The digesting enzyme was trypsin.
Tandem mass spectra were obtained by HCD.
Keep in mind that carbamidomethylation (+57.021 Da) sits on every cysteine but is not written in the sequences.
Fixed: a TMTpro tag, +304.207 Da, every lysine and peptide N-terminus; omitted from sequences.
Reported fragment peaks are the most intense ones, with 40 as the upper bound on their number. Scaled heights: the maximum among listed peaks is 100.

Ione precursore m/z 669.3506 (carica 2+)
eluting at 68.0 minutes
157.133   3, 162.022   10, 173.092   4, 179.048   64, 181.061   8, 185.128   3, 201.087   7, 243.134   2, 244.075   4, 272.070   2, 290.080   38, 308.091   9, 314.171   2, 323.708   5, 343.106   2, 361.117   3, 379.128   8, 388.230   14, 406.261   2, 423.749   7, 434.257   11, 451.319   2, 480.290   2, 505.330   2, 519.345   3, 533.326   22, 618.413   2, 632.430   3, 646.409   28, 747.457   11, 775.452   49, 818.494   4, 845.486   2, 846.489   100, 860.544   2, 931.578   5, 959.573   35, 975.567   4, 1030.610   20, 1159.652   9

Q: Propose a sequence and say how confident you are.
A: {"EVIEAIAEC": "99%"}

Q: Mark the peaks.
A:
- 179.048: y1 +C
- 308.091: y2 +E
- 379.128: y3 +A
- 434.257: b1 +E
- 533.326: b2 +V
- 646.409: b3 +I
- 775.452: b4 +E
- 846.489: b5 +A
- 959.573: b6 +I
- 1030.610: b7 +A
- 1159.652: b8 +E
- 290.080: y2-H2O
- 361.117: y3-H2O
- 406.261: a1
- 505.330: a2
- 618.413: a3
- 747.457: a4
- 818.494: a5
- 931.578: a6
- 157.133: int AI-CO
- 173.092: int EA-CO
- 185.128: int AI
- 201.087: int EA
- 243.134: int IE
- 314.171: int IEA

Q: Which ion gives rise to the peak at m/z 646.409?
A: The peak at m/z 646.409 is the ion b3, which here means the first 3 residues (EVI), charge 1+.